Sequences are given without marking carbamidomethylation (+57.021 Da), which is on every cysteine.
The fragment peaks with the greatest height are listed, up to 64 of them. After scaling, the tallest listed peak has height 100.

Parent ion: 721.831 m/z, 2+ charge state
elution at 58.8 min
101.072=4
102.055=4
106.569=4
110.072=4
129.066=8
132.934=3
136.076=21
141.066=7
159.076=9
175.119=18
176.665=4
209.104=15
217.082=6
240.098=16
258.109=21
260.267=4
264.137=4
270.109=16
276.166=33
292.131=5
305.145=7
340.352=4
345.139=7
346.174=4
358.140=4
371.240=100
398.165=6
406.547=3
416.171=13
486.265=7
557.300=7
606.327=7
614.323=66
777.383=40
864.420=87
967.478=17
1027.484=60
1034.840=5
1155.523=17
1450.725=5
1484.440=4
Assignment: ASEQYSYGADPVR (99%)
Elemental formula: C62H91N17O23 | Calculated monoisotopic mass: 1441.6474 Da | Explained intensity: 80% | Bonds covered: 10 of 12 | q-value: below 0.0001 | Organism: Escherichia coli | Order not shown by the fragments: A1-S2, P11-V12
Fragment annotation: 101.07 = imm. Q; 102.06 = imm. E; 129.07 = internal GA; 136.08 = imm. Y; 141.07 = b2-H2O; 159.08 = b2; 175.12 = y1; 217.08 = internal SE; 240.10 = internal EQ-H2O; 258.11 = internal EQ; 270.11 = b3-H2O; 345.14 = internal SEQ; 371.24 = y3; 398.17 = b4-H2O; 416.17 = b4; 486.27 = y4; 557.30 = y5; 614.32 = y6; 777.38 = y7; 864.42 = y8; 1027.48 = y9; 1155.52 = y10

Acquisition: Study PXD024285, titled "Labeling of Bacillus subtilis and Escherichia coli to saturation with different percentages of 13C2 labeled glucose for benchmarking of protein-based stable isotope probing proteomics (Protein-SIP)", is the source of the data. Species listed for the study: Escherichia coli and Bacillus subtilis subsp. subtilis 6051-HGW. The sample: strain: K12; material: cells; medium: M9 minimal medium with glucose; treatment: glucose-2-13C labeling; dose: 0% 13C2 glucose (natural abundance). The enzyme used for digestion was trypsin. The instrument was Q Exactive Plus, and the fragmentation method was HCD.